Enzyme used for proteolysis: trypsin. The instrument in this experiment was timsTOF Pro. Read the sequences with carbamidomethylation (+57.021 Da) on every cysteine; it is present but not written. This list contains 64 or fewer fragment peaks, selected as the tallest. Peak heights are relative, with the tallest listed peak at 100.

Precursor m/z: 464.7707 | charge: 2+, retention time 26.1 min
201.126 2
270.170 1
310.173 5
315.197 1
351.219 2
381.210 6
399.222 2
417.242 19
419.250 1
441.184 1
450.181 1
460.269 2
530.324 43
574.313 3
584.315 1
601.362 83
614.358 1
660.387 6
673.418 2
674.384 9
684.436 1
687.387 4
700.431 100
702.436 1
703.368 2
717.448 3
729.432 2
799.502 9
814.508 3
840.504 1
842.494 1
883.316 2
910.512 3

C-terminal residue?
Arginine, symbol R.

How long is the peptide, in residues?
Its length is 8 residues.

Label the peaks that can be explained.
b3-H2O 310.17
b4-H2O 381.21
b4 399.22
y3 417.24
y4 530.32
y5 601.36
y6 700.43
y7 799.50

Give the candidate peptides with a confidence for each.
#1 EVVALLER	99%

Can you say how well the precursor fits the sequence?
With a calculated m/z of 464.7767, the error comes to -13.0 ppm.

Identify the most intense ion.
At m/z 700.431 the ion is y6, which denotes the last 6 residues (VALLER), charge 1+.

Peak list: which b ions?
b4.